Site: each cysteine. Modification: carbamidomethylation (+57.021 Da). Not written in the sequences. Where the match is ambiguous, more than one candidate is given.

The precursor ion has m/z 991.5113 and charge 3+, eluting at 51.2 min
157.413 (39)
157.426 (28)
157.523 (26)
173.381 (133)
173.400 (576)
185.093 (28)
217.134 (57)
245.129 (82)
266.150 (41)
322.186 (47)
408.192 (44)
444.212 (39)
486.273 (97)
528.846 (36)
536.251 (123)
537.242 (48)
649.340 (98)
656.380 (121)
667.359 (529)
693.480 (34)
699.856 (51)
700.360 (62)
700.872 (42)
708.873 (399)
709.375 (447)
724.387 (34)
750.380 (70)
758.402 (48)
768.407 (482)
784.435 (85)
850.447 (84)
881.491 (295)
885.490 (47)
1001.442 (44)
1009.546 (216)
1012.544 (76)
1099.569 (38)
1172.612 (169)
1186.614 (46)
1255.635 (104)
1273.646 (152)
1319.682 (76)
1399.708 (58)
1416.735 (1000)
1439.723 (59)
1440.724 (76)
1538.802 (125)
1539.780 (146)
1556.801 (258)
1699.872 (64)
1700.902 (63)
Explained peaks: no assignments
Plausible peptides: unknown
Measured neutral mass: 2971.512 Da

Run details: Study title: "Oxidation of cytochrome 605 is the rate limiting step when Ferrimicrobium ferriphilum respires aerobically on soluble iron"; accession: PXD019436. Species of origin: Ferrimicrobium acidiphilum DSM 19497. Sample conditions: run type: fraction series; strain: DSM 19497; material: cells; fraction: basic reverse phase fraction 07. The enzyme used for digestion was trypsin. The peptide ions were fragmented by HCD; the mass spectrometer was Orbitrap Fusion.